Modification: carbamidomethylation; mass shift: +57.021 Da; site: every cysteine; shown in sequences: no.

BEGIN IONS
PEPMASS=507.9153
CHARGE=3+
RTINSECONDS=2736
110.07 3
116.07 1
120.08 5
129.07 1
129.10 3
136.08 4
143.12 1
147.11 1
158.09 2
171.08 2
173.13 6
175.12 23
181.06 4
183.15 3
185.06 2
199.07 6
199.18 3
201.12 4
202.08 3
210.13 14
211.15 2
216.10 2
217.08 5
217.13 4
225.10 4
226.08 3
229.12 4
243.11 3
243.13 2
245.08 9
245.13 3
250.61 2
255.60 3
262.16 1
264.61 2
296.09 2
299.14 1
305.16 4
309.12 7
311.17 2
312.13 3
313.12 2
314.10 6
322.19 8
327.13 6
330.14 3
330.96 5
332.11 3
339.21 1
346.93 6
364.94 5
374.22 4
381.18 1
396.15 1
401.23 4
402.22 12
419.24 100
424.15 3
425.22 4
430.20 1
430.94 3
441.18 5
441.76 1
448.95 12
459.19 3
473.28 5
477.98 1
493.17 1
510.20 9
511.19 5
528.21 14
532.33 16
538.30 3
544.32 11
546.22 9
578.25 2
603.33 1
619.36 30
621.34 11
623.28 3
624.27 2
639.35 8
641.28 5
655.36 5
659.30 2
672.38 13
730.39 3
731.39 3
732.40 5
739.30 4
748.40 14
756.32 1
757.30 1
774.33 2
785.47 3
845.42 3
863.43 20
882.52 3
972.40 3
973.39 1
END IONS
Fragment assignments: 120.08 immonium F | 158.09 y1-NH3 | 173.13 int(SL-CO) | 175.12 y1 | 183.15 int(LP-CO) | 199.07 b2-H2O | 201.12 int(SL) | 202.08 int(NS) | 210.13 y3++ | 211.15 int(LP) | 216.10 int(SQ) | 217.08 b2 | 217.13 int(PF-CO) | 229.12 int(LD) | 243.11 int(QN) | 245.08 int(DE) | 245.13 int(PF) | 305.16 y2-NH3 | 312.13 int(SQN-H2O) | 314.10 int(DES-H2O) | 322.19 y2 | 327.13 b3-H2O | 330.14 int(SQN) | 332.11 int(DES) | 401.23 y3-H2O | 402.22 y3-NH3 | 419.24 y3 | 430.20 int(NSLD) | 441.18 b4-H2O | 459.19 b4 | 528.21 b5-H2O | 532.33 y4 | 546.22 b5 | 619.36 y5 | 659.30 b6 | 730.39 y6-H2O | 748.40 y6 | 756.32 b7-H2O | 757.30 b7-NH3 | 774.33 b7 | 845.42 y7-H2O | 863.43 y7 | 972.40 b9-H2O
Leading candidate: ESQNSLDESLPFR
Estimated confidence: high, 99%
Modified residues: none
Calculated mass: 1520.7107 Da
Observed mass: 1520.724 Da
Order not fixed by the main ion series: E1-S2, Q3-N4

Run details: Source organism: Homo sapiens. Proteins were cut into peptides with trypsin. Dissociation method: HCD.